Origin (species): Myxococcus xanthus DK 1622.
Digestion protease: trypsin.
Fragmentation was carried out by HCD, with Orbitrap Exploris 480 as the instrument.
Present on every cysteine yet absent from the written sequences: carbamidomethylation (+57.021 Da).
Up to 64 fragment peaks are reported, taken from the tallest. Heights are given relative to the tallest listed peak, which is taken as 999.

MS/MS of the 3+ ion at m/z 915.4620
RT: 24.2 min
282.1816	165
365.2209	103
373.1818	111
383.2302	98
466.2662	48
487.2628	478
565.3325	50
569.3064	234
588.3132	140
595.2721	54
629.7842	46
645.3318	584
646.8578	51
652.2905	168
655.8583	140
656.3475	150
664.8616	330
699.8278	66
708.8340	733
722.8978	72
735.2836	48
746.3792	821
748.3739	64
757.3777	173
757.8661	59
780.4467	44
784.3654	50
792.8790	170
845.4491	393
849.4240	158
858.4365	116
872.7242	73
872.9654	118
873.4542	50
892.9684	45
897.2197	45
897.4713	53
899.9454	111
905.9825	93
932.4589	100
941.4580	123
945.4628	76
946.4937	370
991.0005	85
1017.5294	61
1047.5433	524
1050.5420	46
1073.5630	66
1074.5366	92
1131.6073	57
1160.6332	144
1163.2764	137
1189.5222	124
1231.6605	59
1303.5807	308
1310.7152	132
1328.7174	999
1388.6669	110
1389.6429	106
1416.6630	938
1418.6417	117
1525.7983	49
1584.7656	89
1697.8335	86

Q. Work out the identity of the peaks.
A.
int(LPA): 282.18
b3: 373.18
int(PALT): 383.23
y4: 487.26
b5: 569.31
y5: 588.31
b11++: 595.27
y6: 645.33
b12++: 652.29
y13-H2O++: 655.86
y13++: 664.86
b13-H2O++: 699.83
b13++: 708.83
y7: 746.38
b7: 757.38
b15-NH3++: 784.37
b15++: 792.88
y8: 845.45
b16++: 849.42
b8: 858.44
b17++: 899.95
b18-H2O++: 941.46
b9: 945.46
y9: 946.49
b19-H2O++: 991.00
y10: 1047.54
b20++: 1050.54
y11: 1160.63
b11: 1189.52
y12: 1231.66
b12: 1303.58
y13-H2O: 1310.72
y13: 1328.72
a13: 1388.67
b13: 1416.66
b15: 1584.77
b16: 1697.83

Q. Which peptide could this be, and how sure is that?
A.
  RSEPVSTTSEDNLPALTTVTGTPTNR (prob. 0.99)

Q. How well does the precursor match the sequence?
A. theoretical_mz=915.4614; error=+0.6 ppm.

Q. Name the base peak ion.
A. m/z 1328.7174 is assigned as y13, that is, the last 13 residues (PALTTVTGTPTNR), charge 1+.